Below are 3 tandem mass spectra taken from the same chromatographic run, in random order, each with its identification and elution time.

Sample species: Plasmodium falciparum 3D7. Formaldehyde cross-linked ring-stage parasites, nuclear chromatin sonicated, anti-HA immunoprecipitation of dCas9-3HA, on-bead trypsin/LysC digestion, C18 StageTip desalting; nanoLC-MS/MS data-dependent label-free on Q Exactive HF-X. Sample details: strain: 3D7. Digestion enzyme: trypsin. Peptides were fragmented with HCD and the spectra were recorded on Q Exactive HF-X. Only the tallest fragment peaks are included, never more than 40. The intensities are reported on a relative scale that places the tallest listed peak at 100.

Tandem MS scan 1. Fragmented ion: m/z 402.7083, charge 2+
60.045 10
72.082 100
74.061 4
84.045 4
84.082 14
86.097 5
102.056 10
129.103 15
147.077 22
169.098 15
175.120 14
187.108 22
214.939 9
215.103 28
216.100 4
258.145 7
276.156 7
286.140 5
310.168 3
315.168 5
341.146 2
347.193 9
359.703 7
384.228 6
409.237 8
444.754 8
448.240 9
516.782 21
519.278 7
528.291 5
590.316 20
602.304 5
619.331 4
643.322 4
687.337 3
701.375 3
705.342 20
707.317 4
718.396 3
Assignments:
276.156	y2 +EK
347.193	y3 +A
448.240	y4 +T
519.278	y5 +A
590.316	y6 +A
705.342	y7 +D
215.103	b2 +VD
286.140	b3 +A
129.103	y1-H2O
687.337	y7-H2O
187.108	a2
258.145	a3
315.168	int. AATA
72.082	Imm-V
74.061	Imm-T
84.045	Imm-E-H2O
84.082	Imm-K-NH3
102.056	Imm-E
Peptide call: VDAATAEK - very high
Recorded at 18.2 min

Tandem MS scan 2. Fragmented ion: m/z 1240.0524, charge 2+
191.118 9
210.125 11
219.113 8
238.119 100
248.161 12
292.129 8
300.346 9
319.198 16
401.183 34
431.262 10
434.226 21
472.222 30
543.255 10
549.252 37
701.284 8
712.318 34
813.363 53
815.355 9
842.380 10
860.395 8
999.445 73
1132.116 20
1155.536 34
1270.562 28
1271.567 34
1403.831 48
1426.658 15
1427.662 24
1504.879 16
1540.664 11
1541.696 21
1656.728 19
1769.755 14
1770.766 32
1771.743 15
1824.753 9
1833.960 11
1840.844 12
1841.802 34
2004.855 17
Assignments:
248.161	y2 +TK
319.198	y3 +A
434.226	y4 +D
549.252	y5 +D
712.318	y6 +Y
813.363	y7 +T
999.445	y8 +W
1155.536	y10 +GV
1270.562	y11 +D
1426.658	y13 +GV
1541.696	y14 +N(deam)
1656.728	y15 +D
1770.766	y16 +N
1841.802	y17 +A
2004.855	y18 +Y
219.113	b2 +AF
1824.753	y17-NH3
191.118	a2
292.129	int. QY
1271.567	y11 isotope
1427.662	y13 isotope
Peptide call: AFKQYANDN(deam)GVDGVWTYDDATK - very high
Recorded at 71.3 min

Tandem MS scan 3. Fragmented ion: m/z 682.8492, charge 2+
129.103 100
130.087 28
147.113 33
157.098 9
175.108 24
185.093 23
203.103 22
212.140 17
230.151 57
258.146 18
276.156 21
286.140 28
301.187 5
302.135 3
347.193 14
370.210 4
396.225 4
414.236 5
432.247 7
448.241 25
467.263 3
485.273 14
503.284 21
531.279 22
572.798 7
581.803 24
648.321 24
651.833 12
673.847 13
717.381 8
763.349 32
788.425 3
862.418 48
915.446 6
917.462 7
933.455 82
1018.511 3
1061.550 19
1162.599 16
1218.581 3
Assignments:
147.113	y1 +K
276.156	y2 +E
347.193	y3 +A
448.241	y4 +T
648.321	y6 +AE
763.349	y7 +D
862.418	y8 +V
933.455	y9 +A
1061.550	y10 +K
531.279	y10++
1162.599	y11 +T
581.803	y11++
203.103	b2 +TT
432.247	b4 +TK
503.284	b5 +A
717.381	b7 +VD
788.425	b8 +A
917.462	b9 +E
1018.511	b10 +T
1218.581	b12 +AE
129.103	y1-H2O
130.087	y1-NH3
258.146	y2-H2O
915.446	y9-H2O
572.798	y11-H2O++
185.093	b2-H2O
286.140	b3-H2O
414.236	b4-H2O
485.273	b5-H2O
175.108	a2
673.847	p-H2O++
212.140	int. TK-H2O
230.151	int. TK
301.187	int. TKA
302.135	int. AET
Peptide call: TTTKAVDAETAEK - very high
Recorded at 21.5 min